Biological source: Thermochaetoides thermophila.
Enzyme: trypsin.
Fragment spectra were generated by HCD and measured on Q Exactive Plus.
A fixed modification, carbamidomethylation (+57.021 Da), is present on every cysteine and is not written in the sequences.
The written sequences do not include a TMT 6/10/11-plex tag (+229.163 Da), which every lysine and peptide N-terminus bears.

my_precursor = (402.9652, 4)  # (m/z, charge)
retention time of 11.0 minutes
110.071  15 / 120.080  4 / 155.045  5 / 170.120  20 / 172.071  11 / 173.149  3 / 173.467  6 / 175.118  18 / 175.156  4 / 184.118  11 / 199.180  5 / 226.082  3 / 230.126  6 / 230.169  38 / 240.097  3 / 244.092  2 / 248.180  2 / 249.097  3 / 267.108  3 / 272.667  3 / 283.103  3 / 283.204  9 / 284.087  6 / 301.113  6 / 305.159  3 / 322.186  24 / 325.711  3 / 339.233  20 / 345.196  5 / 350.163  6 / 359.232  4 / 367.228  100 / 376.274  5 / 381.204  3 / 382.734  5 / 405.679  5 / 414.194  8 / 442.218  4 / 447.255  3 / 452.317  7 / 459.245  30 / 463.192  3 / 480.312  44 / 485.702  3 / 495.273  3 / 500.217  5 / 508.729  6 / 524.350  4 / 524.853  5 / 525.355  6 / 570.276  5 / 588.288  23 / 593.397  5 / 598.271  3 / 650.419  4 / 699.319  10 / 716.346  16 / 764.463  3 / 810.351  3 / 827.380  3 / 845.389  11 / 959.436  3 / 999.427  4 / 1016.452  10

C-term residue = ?
Arginine, symbol R.

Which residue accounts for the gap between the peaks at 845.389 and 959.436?
The difference is 114.047, which corresponds to asparagine (N), residue mass 114.043.

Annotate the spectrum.
y1 +R at 175.118, y2 +F at 322.186, y3 +H at 459.245, y3(2+) at 230.126, y4 +E at 588.288, y5 +Q at 716.346, y6 +E at 845.389, y7 +N at 959.436, y8 +G at 1016.452, y8(2+) at 508.729, b1 +H at 367.228, b1(2+) at 184.118, b2 +L at 480.312, b3 +I at 593.397, b4 +G at 650.419, b4(2+) at 325.711, b5 +N at 764.463, b5(2+) at 382.734, b6(2+) +E at 447.255, y2-NH3 at 305.159, y3-NH3 at 442.218, y4-H2O at 570.276, y5-NH3 at 699.319, y5-NH3(2+) at 350.163, y6-H2O at 827.380, y6-H2O(2+) at 414.194, y8-NH3 at 999.427, y8-NH3(2+) at 500.217, a1 at 339.233, a2 at 452.317, GN internal at 172.071, NE-H2O internal at 226.082, NE internal at 244.092, EH-H2O internal at 249.097, EH internal at 267.108, GNE-H2O internal at 283.103, GNE internal at 301.113, imm H at 110.071, imm F at 120.080, tag ion at 230.169

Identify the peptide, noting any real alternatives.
{"HLIGNEQEHFR": "near certain, 99%"}